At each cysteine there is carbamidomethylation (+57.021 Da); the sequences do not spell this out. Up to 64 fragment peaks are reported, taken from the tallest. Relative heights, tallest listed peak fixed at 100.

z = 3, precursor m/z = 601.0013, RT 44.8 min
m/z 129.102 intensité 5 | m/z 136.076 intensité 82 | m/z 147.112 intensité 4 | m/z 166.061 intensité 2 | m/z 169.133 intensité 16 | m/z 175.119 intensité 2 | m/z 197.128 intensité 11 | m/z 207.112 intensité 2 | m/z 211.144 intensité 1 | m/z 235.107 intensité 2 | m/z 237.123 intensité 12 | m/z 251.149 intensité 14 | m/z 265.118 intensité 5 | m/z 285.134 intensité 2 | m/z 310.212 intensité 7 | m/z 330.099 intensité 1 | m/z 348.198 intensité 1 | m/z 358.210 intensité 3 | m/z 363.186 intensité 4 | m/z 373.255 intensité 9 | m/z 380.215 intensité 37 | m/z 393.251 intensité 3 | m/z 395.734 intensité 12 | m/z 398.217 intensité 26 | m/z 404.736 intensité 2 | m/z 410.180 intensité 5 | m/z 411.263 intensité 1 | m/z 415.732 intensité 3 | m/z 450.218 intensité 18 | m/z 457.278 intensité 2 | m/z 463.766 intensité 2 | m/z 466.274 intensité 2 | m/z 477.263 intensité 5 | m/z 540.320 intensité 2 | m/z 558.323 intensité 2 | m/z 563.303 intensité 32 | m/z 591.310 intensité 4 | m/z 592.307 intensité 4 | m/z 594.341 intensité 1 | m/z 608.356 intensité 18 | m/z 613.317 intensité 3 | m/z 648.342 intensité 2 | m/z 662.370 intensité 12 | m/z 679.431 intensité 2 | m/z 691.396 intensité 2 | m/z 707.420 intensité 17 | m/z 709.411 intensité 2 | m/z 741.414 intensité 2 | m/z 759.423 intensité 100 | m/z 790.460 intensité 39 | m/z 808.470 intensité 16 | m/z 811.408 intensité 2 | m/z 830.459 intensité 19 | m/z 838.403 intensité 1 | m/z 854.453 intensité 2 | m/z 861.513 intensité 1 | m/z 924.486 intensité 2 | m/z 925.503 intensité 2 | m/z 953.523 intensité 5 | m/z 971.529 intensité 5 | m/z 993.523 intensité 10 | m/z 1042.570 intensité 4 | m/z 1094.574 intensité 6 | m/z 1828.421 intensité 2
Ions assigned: 129.10 = y1-H2O, 136.08 = Imm-Y, 147.11 = y1, 169.13 = int. PV-CO, 197.13 = int. PV, 207.11 = int. YA-CO, 211.14 = int. PL, 235.11 = int. YA, 237.12 = int. TY-CO, 251.15 = b2, 265.12 = int. TY, 285.13 = int. HF, 310.21 = int. PLV, 358.21 = int. FPL, 363.19 = y3, 380.22 = y7(2+), 395.73 = b7-H2O(2+), 398.22 = b3, 404.74 = b7(2+), 415.73 = y8(2+), 450.22 = y4, 457.28 = int. FPLV, 477.26 = b4-H2O, 563.30 = y5, 608.36 = b5, 613.32 = int. PVISSE, 662.37 = y6, 679.43 = a6, 707.42 = b6, 741.41 = y7-H2O, 759.42 = y7, 790.46 = b7-H2O, 808.47 = b7, 830.46 = y8, 953.52 = b8-H2O, 971.53 = b8, 993.52 = y9, 1042.57 = b9, 1094.57 = y10
Candidate: IHFPLVTYAPVISSEK
How sure: 0.99
Modified residues: none
Mass error: -0.1 ppm
Matched intensity: 90%
Bonds covered: 12 of 15
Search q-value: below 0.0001
Stretches of unproven order: I1-H2, P4-L5, S14-E15

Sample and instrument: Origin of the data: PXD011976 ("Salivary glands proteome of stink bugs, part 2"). The sample is from Nezara viridula. Conditions of this sample: material: salivary glands; sex and stage: mature female; extract: soluble protein extract, trypsin digest. Digestion enzyme: trypsin. MS/MS acquired on Q Exactive Plus.